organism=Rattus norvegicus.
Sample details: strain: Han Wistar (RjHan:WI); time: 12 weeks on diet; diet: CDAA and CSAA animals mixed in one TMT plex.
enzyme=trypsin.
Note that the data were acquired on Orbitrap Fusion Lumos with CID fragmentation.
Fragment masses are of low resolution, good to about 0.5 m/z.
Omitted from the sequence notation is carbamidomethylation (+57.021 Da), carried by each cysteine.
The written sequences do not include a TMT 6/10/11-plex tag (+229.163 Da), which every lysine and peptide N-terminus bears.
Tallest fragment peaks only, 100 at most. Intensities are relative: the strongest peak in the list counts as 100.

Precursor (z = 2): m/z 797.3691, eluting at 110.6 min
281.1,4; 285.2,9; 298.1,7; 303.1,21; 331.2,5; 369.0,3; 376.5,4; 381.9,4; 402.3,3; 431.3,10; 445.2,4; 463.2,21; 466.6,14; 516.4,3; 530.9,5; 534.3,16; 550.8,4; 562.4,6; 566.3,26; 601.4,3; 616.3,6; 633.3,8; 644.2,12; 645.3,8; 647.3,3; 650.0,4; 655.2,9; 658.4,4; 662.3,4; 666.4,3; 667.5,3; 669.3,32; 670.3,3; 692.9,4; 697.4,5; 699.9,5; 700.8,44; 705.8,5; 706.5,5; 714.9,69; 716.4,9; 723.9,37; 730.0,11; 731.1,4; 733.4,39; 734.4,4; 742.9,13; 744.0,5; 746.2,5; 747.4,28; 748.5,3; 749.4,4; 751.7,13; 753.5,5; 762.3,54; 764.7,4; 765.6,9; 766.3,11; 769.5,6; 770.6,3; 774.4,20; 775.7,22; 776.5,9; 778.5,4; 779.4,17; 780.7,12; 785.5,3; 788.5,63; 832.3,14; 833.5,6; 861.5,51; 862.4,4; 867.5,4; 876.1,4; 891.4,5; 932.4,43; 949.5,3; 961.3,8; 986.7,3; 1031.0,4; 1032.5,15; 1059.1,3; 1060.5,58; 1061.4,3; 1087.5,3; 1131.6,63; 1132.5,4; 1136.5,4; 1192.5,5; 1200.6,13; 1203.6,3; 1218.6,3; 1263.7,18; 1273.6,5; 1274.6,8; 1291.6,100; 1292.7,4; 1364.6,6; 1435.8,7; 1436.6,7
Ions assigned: 1291.6 -> b10, 714.9 -> b11++, 1131.6 -> b9, 788.5 -> p-H2O++, 1060.5 -> b8, 762.3 -> b5, 861.5 -> b6, 932.4 -> b7, 733.4 -> y6, 303.1 -> y2, 463.2 -> y3, 1263.7 -> y11 or a10, 534.3 -> a3 or y4, 1032.5 -> y9, 832.3 -> y7, 644.2 -> y5-H2O, 716.4 -> y6-NH3, 285.2 -> y2-H2O, 633.3 -> b4, 1274.6 -> b10-NH3, 562.4 -> b3, 331.2 -> b1, 1192.5 -> y10, 1273.6 -> b10-H2O, 662.3 -> y5, 1132.5 -> b9 13C, 1292.7 -> b10 13C, 862.4 -> b6 13C, 445.2 -> y3-H2O, 402.3 -> b2, 1061.4 -> b8 13C
Best hit: TACAEVAQACHF [0.99]
Modified residues: only the fixed ones
Molecular formula: C64[13C]4H105N18[15N]O21S2
Theoretical neutral mass: 1592.7278 Da
Precursor error: -2.6 ppm
Share of listed intensity explained: 56%
Bond coverage: 11 of 11
Observed mass: 1592.724 Da